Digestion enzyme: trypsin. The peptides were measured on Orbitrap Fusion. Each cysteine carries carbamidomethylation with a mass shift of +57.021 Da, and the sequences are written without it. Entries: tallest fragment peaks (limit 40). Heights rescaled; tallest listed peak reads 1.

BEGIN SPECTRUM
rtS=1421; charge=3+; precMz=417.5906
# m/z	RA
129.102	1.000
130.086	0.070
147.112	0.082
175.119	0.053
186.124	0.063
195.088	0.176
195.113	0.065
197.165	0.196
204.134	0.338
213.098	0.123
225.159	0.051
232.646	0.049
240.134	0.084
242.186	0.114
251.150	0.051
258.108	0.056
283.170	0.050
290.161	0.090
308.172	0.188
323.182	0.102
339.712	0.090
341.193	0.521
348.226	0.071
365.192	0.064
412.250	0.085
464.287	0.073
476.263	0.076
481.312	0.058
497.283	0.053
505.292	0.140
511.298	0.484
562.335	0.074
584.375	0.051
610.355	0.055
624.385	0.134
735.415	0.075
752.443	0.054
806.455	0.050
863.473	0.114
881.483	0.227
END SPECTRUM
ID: KIKEQLGIHGK
Chance of being right: 0.70
Could also be: KLKEQLGIHGK - 0.30
Neutral mass: 1249.750 Da
Ions assigned for the leading candidate:
| m/z | ion |
|---|---|
| 129.102 | y1-H2O |
| 130.086 | y1-NH3 |
| 147.112 | y1 |
| 186.124 | y2-H2O |
| 195.088 | internal HG |
| 204.134 | y2 |
| 225.159 | b2-NH3 |
| 242.186 | b2 |
| 251.150 | internal IH |
| 258.108 | internal EQ |
| 308.172 | internal GIH |
| 323.182 | y3-H2O |
| 341.193 | y3 |
| 365.192 | internal GIHG |
| 481.312 | b4-H2O |
| 505.292 | y9++ |
| 511.298 | y5 |
| 610.355 | b5-NH3 |
| 624.385 | y6 |
| 735.415 | y7-NH3 |
| 752.443 | y7 |
| 863.473 | y8-H2O |
| 881.483 | y8 |